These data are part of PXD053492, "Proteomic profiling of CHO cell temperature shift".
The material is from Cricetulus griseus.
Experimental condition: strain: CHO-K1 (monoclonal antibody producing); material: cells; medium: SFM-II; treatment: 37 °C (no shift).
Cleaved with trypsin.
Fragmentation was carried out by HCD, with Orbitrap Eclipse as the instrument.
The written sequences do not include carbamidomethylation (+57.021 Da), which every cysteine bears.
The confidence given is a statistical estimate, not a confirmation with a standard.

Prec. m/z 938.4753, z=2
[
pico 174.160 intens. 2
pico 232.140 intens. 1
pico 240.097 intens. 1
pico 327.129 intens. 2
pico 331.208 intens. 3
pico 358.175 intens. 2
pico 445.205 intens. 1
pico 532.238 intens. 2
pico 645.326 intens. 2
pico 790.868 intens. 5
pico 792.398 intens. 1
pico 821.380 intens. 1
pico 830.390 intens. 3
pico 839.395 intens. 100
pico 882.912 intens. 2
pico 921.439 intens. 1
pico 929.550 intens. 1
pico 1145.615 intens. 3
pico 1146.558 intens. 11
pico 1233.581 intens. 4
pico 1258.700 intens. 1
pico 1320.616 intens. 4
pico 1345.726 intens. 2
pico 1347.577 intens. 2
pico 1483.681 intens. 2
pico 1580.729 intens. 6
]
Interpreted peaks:
929.550  y9
1145.615  y11 +SE
1258.700  y12 +L
1345.726  y13 +S
240.097  b2-H2O
327.129  b3-H2O
Best candidate: EQSWSLSEAQVQASVVK (highly likely, 90%)
Modifications: none | Precursor error: -0.7 ppm | Explained intensity: 6% | Observed mass: 1874.936 Da
Further peaks fit a co-eluting peptide: LSPPYSSPQEFAQDVGR (2+, m/z 939.45): y2 232.140, y3 331.208, b6 645.326, y7 792.398, y8 921.439, y10 1146.558, b11 1233.581, y12 1320.616, y13 1483.681, y14 1580.729